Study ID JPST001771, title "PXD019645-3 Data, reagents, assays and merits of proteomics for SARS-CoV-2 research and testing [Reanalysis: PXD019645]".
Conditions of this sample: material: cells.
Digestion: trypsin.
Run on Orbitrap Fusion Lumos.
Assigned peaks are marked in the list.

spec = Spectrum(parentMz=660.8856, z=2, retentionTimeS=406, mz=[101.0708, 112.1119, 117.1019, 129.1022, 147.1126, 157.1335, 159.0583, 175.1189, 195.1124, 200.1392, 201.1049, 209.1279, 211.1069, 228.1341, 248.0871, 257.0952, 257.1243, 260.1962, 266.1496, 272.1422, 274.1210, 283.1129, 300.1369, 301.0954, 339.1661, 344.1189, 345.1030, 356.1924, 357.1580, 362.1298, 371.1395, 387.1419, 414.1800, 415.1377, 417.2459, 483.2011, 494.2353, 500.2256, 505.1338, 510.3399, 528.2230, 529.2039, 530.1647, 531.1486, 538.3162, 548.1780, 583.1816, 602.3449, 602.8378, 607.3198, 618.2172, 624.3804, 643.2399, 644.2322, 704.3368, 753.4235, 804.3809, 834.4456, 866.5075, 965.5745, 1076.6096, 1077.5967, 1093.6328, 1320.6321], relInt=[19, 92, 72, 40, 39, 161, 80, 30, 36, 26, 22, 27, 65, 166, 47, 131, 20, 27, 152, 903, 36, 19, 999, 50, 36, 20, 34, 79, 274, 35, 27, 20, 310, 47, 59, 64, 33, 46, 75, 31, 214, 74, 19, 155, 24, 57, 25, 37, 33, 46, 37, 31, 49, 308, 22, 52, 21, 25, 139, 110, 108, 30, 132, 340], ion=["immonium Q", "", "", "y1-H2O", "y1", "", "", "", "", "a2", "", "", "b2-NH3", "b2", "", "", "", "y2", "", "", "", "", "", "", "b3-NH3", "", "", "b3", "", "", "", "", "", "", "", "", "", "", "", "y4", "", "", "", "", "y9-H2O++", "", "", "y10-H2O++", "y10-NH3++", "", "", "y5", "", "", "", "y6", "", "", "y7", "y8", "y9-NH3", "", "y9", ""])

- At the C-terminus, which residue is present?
  K, that is, lysine.

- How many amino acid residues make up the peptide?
  A total of 11 residues.

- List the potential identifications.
    VQQVIENHILK | very high, 99%

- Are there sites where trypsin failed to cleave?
  No site was missed.

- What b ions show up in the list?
  b2 and b3.